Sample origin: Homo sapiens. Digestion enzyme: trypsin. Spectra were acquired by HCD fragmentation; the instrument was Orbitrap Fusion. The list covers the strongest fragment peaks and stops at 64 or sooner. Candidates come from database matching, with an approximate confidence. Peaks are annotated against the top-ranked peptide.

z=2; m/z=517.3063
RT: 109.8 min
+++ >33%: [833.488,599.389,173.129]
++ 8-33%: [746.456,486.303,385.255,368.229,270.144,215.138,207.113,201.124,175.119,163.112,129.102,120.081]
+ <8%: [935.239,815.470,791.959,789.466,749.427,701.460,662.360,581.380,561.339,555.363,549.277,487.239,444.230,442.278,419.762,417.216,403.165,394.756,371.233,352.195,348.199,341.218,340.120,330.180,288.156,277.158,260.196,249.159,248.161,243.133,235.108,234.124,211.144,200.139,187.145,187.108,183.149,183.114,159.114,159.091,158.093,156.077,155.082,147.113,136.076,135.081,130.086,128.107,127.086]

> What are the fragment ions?
175.119 y1+ +R
385.255 y3+ +PL
486.303 y4+ +T
599.389 y5+ +L
746.456 y6+ +F
833.488 y7+ +S
201.124 b2+ +SI
288.156 b3+ +S
158.093 y1-NH3+
368.229 y3-NH3+
581.380 y5-H2O+
815.470 y7-H2O+
183.114 b2-H2O+
270.144 b3-H2O+
417.216 b4-H2O+
173.129 a2+
183.149 internal PL-CO
187.145 internal LT-CO
207.113 internal SF-CO
211.144 internal PL
215.138 internal LT
235.108 internal SF
120.081 immonium F

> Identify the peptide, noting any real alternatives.
SISFLTPLR (near certain)

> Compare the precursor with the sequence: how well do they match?
Calc. m/z 517.3057, error +1.2 ppm.

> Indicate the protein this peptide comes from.
Endophilin-B2 (SH3GLB2, Q9NR46), residues 137 to 145.

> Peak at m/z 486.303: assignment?
Ion: y4+. m/z: 486.303. Corresponds to the last 4 residues (TPLR), charge 1+.